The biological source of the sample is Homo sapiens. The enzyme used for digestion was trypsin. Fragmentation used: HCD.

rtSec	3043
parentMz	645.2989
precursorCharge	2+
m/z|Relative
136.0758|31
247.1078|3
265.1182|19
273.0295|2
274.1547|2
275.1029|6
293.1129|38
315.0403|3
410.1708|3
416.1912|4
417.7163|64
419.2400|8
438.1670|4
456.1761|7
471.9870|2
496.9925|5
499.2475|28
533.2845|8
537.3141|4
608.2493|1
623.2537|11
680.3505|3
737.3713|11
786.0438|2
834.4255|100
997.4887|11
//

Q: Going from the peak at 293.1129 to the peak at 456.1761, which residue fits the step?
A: Spacing 163.0632 -> tyrosine (Y), residue mass 163.0633.

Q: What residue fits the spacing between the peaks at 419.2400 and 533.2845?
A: Gap of 114.0445 observed, consistent with residue mass 114.0429 for asparagine (N).

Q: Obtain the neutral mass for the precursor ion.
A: (m/z − 1.00728) × 2 = 1288.583 Da.

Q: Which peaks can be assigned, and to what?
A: 419.2400 is y3 +PFR | 533.2845 is y4 +N | 680.3505 is y5 +F | 737.3713 is y6 +G | 834.4255 is y7 +P | 417.7163 is y7 2+ | 997.4887 is y8 +Y | 499.2475 is y8 2+ | 293.1129 is b2 +EY | 456.1761 is b3 +Y | 275.1029 is b2-H2O | 438.1670 is b3-H2O | 265.1182 is a2 | 416.1912 is int PGFN | 136.0758 is immonium Y

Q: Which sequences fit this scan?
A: EYYPGFNPFR - confident, 99%